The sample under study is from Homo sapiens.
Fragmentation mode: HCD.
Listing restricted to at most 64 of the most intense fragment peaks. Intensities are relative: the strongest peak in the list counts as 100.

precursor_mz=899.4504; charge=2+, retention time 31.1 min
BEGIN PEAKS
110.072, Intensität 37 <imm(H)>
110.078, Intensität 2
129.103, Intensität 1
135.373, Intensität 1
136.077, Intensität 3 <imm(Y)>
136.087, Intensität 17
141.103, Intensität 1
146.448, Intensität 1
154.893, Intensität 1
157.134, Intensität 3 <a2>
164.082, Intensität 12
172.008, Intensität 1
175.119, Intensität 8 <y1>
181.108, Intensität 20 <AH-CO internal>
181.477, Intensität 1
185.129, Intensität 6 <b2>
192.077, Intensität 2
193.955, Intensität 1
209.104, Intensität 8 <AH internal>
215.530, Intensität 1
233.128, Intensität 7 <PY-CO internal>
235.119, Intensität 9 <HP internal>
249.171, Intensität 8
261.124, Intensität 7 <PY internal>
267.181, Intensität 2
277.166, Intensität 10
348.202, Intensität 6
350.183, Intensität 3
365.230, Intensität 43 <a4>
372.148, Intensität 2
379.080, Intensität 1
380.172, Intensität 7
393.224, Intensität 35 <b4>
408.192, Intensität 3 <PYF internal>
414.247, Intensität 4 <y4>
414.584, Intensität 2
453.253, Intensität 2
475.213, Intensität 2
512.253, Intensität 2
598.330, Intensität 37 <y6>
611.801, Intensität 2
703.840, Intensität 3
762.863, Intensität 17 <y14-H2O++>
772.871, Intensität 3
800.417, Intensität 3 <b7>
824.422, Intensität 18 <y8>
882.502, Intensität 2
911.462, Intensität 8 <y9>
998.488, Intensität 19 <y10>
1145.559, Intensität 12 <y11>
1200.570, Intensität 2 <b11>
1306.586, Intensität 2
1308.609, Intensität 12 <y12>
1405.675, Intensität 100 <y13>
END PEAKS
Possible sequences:
- ALAHPYFSSPEPSPAAR, probability 0.99
Mass error: +0.9 ppm
Share of listed intensity explained: 81%
Taxon: Homo sapiens
Observed mass: 1796.886 Da